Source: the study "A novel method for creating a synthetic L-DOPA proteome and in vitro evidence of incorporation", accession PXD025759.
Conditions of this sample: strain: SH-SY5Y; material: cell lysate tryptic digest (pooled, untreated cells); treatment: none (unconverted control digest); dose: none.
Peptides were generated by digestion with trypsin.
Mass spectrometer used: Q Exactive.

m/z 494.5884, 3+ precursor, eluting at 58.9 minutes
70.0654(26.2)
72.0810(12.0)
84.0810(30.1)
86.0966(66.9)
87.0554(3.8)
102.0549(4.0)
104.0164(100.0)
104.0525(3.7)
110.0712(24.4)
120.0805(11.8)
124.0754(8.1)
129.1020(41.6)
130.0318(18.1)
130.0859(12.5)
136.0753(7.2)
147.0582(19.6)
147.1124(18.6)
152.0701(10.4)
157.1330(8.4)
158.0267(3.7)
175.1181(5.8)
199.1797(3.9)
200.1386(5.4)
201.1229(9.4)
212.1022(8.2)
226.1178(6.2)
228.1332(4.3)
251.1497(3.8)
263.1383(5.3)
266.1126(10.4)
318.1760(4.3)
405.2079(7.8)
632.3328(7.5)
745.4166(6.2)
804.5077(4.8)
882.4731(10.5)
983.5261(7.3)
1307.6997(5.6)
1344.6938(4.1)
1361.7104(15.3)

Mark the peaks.
147.1124: y1
318.1760: y3
405.2079: y4
632.3328: y6
745.4166: y7
882.4731: y8
983.5261: y9
1307.6997: y12
129.1020: y1-18
130.0859: y1-17
147.0582: a1
70.0654: imm. P
84.0810: imm. K-17
86.0966: imm. L/I
87.0554: imm. N
110.0712: imm. H

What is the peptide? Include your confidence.
C(pam)PNLTHLNLSGNK
Posterior probability: 0.99

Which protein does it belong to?
Acidic leucine-rich nuclear phosphoprotein 32 family member A (ANP32A, P39687), residues 87 to 99.

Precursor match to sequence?
The m/z calculates to 494.5892, so the error is -1.5 ppm.